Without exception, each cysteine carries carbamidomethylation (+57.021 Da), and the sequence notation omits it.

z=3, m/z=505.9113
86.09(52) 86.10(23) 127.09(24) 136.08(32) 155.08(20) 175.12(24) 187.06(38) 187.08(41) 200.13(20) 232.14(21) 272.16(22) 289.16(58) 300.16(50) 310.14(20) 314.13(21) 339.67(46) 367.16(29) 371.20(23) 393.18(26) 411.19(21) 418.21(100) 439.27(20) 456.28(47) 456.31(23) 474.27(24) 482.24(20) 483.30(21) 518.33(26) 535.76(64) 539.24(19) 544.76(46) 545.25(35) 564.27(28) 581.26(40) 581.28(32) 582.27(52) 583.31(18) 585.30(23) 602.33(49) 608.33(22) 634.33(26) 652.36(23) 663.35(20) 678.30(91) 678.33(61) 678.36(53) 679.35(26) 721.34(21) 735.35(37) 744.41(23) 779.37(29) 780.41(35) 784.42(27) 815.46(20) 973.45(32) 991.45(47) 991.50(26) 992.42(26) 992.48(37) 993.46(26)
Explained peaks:
* 136.08 = imm(Y)
* 175.12 = y(1)
* 232.14 = y(2)
* 272.16 = a(3)
* 289.16 = y(3)
* 300.16 = b(3)
* 310.14 = PPD internal
* 339.67 = y(6)(2+)
* 367.16 = GPPD internal
* 411.19 = PPDT internal
* 418.21 = y(4)
* 535.76 = y(10)-H2O(2+)
* 544.76 = y(10)(2+)
* 564.27 = y(11)-H2O(2+)
* 581.26 = y(5)
* 678.33 = y(6)
* 721.34 = y(14)-NH3(2+)
* 779.37 = y(7)
* 973.45 = y(9)-H2O
* 991.45 = y(9)
Best candidate: GEIAGPPDTPYEGGR
Confidence: near certain
Mods: none | Chemical formula: C65H98N18O24 | Calculated monoisotopic mass: 1514.7001 Da | Precursor mass error: +7.9 ppm | Matched intensity: 39% | Cleavages seen: 10 of 14 | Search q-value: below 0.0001 | Order not fixed by the main ion series: G1-I3, A4-G5, P7-D8

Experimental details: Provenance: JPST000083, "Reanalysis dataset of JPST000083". Organism(s): Homo sapiens. Deep proteome profiling of a human induced pluripotent stem cell line by single-shot LC-MS/MS on a two-meter monolithic silica C18 capillary column without prefractionation. there are no experimental groups. Recorded for this sample: strain: 414C2 induced pluripotent stem cell line; material: cells. Cleaved with trypsin. What were the spectra measured on? TripleTOF 5600.